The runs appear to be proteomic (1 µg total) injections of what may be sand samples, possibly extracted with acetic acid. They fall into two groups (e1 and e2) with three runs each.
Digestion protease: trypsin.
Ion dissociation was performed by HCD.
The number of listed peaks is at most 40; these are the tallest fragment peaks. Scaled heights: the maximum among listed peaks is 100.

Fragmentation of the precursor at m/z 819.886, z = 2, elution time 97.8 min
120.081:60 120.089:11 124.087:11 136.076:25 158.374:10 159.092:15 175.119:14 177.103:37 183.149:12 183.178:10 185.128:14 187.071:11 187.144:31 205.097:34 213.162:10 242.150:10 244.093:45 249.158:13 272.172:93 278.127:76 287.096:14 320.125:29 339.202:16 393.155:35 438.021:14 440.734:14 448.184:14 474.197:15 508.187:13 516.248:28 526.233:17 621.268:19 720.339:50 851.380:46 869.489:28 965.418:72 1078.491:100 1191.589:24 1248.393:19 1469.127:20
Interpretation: GFDQLLNMVLDDCR [firm, 99%]
Chemical formula: C69H111N19O23S2; Calculated monoisotopic mass: 1637.7542 Da; Matched intensity: 61%; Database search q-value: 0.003; Observed mass: 1637.757 Da; Order not shown by the fragments: G1-F2
Ion assignments:
175.119 y_1+ +R
278.127 y_2+ +C
393.155 y_3+ +D
508.187 y_4+ +D
621.268 y_5+ +L
720.339 y_6+ +V
851.380 y_7+ +M
965.418 y_8+ +N
1078.491 y_9+ +L
1191.589 y_10+ +L
205.097 b_2+ +GF
320.125 b_3+ +D
448.184 b_4+ +Q
177.103 a_2+
213.162 int. VL
242.150 int. QL
244.093 int. DQ
120.081 F immonium